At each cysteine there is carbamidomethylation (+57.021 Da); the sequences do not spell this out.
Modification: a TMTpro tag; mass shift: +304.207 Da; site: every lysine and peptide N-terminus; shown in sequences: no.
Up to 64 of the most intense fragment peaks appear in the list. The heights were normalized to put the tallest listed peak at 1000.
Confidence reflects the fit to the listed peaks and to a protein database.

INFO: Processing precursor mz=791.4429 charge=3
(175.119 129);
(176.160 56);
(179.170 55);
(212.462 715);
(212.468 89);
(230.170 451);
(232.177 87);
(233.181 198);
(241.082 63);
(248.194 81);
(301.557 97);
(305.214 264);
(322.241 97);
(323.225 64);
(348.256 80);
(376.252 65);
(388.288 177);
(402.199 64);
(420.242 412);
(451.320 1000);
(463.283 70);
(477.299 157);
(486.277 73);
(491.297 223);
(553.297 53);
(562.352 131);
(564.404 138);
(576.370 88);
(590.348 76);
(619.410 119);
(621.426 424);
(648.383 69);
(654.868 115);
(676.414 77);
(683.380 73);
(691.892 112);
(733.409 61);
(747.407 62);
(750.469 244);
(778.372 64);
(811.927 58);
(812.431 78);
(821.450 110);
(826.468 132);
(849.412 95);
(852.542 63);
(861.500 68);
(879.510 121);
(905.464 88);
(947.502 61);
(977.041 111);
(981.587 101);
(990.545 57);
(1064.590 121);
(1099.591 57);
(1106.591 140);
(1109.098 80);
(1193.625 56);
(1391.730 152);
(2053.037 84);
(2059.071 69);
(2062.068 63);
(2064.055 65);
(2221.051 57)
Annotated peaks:
451.320	y1+ +K
564.404	y2+ +L
621.426	y3+ +G
750.469	y4+ +E
879.510	y5+ +E
1064.590	y7+ +GQ
1193.625	y8+ +E
1391.730	y10+ +PT
977.041	y12++ +KE
420.242	b1+ +D
852.542	b2+ +K
981.587	b3+ +E
491.297	b3++
590.348	b5++ +PT
654.868	b6++ +E
683.380	b7++ +G
747.407	b8++ +Q
811.927	b9++ +E
861.500	y5-H2O+
990.545	y6-NH3+
562.352	int(KE)
305.214	cleaved tag
812.431	b9++ iso1
Call: DKEPTEGQEEGLK
How sure: near certain
Mods: only the fixed ones | Matched intensity: 47% | Bonds covered: 11 of 12 | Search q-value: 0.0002 | Protein match: SWI/SNF related, matrix associated, actin dependent regulator of chromatin, subfamily c, member 2 (Smarcc2, D4A510) | Protein positions: 855-867 | Observed mass: 2371.307 Da

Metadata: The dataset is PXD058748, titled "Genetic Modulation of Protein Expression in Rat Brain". The sample was sourced from Rattus norvegicus. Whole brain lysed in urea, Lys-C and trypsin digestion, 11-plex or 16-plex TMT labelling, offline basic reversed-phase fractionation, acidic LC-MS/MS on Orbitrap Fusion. Sample details: material: whole brain. Protein cleavage by trypsin. Instrument: Orbitrap Fusion, HCD.